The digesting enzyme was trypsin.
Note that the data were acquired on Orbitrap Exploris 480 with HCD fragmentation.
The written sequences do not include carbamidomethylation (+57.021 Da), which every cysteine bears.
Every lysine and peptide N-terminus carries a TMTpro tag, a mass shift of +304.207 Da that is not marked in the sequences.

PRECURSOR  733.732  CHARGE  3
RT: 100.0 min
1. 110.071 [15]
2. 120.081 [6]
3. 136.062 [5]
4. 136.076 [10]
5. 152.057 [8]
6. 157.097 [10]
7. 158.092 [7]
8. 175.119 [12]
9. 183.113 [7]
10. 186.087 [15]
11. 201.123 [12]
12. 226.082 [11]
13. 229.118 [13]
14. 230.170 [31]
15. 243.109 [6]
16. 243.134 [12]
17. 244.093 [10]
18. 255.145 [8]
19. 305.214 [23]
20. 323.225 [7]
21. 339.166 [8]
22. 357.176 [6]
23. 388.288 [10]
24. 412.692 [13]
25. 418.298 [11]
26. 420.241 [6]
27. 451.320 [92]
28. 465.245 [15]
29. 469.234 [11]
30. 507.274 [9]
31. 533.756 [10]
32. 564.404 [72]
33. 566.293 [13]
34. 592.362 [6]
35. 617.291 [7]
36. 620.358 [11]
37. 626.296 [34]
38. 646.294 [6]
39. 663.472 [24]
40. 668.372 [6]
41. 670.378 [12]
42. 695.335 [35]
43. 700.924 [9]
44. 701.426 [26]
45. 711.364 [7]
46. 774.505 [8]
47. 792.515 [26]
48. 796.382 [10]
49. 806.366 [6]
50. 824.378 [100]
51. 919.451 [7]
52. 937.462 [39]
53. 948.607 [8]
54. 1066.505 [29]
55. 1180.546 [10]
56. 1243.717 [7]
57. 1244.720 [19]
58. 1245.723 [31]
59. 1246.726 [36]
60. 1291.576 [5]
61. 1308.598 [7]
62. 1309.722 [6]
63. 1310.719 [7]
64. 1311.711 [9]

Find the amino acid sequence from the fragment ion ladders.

Charge 3+ and m/z 733.732 put the neutral mass of the precursor at 2198.174 Da.

Stepping through the y ions from the C-terminus, beginning from water plus a proton (19.018):
y1 451.320: +432.302 = K(+304.21)
y2 564.404: +113.084 = L/I
y3 663.472: +99.068 = V
y4 792.515: +129.043 = E
y(n) 948.607: +156.092 = a gap that fits R, or G + V (order open)
The whole peptide (MH+) lies 1250.57 above the last y ion, matching an unread stretch

b series from the N-terminal end, starting value H+ (1.007):
b1 465.245: +464.238 = C(+57.02) with the terminal +304.21
b2 566.293: +101.048 = T
b3 695.335: +129.042 = E
b4 824.378: +129.043 = E
b5 937.462: +113.084 = L/I
b6 1066.505: +129.043 = E
b7 1180.546: +114.041 = N
b(n) 1308.598: +128.052 = a gap that fits Q, or A + G (order open)

Between the cleavages of b 1180.546 and y 948.607, by the precursor mass: 71.04 = A
Between the cleavages of b 1308.598 and y 948.607, by the precursor mass: 57.02 = G
Between the cleavages of b 1308.598 and y 792.515, by the precursor mass: 99.08 = V

The peptide that matches is CTEELENAGVEVLK, with a calculated mass of 2198.175 Da. The ladders do not distinguish L from I.

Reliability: firm
Fragment annotation:
157.097  int GV
158.092  int NA-CO
186.087  int NA
201.123  int VE-CO
226.082  int EN-H2O
229.118  int VE
243.109  int NAG
243.134  int EL
244.093  int EN
305.214  whole tag
339.166  int LEN-H2O
357.176  int LEN
451.320  y1
465.245  b1
564.404  y2
566.293  b2
663.472  y3
695.335  b3
774.505  y4-H2O
792.515  y4
796.382  a4
806.366  b4-H2O
824.378  b4
919.451  b5-H2O
937.462  b5
948.607  y6
1066.505  b6
1180.546  b7
1244.720  y9-H2O
1291.576  b9-NH3
1308.598  b9